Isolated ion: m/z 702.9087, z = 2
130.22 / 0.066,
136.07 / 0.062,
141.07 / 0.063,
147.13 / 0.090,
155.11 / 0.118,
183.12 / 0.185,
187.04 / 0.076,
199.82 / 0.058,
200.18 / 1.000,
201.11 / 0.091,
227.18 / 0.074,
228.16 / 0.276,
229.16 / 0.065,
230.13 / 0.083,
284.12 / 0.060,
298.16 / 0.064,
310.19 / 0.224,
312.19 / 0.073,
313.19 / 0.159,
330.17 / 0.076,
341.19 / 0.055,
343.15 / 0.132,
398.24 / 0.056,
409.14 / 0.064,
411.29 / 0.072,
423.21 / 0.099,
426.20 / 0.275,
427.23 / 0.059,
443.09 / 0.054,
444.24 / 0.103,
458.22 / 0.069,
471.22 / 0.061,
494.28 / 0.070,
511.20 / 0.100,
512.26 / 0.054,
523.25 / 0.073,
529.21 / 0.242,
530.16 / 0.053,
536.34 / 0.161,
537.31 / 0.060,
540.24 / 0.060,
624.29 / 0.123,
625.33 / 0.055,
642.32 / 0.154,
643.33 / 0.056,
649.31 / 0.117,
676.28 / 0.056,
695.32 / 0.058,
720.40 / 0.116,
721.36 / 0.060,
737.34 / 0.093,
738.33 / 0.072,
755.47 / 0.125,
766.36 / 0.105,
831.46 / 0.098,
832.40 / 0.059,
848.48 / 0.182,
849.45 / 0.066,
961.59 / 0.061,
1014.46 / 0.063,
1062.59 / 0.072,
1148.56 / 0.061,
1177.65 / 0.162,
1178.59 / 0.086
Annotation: 200.18 (a2), 228.16 (b2), 426.20 (b4-H2O), 529.21 (a5), 310.19 (y2), 848.48 (y7), 1177.65 (y10), 536.34 (y4), 343.15 (b3), 649.31 (y5), 720.40 (y6), 444.24 (b4), 423.21 (y3), 831.46 (y7-NH3), 147.13 (y1), 1178.59 (y10 M+1), 1062.59 (y9), 849.45 (y7 M+1), 136.07 (imm Y), 961.59 (y8), 537.31 (y4 M+1), 540.24 (b5-NH3), 721.36 (y6 M+1), 832.40 (y7-NH3 M+1)
Call: NIDTIQAILIYK
Conf.: high
PTMs: none | Chemical formula: C65H109N15O19 | Theoretical neutral mass: 1403.8024 Da | Mass error: +0.3 ppm | Bond coverage: 10 of 11 | From protein: DUF1400 domain-containing protein (Tery_0502, Q118W7) | Residues: 98-109 | Protein's organism: Trichodesmium erythraeum | Observed mass: 1403.803 Da | Stretches of unproven order: N1-I2

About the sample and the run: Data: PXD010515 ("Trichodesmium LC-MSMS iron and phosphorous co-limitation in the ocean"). Sample organism: Trichodesmium erythraeum IMS101. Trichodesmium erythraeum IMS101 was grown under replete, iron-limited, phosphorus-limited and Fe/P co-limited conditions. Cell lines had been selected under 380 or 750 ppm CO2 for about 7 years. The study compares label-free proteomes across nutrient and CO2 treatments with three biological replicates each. Conditions of this sample: strain: IMS101. Proteins were subjected to digestion with trypsin. Instrument | Orbitrap Fusion. Low-resolution MS/MS; allow 0.5 m/z on fragment masses.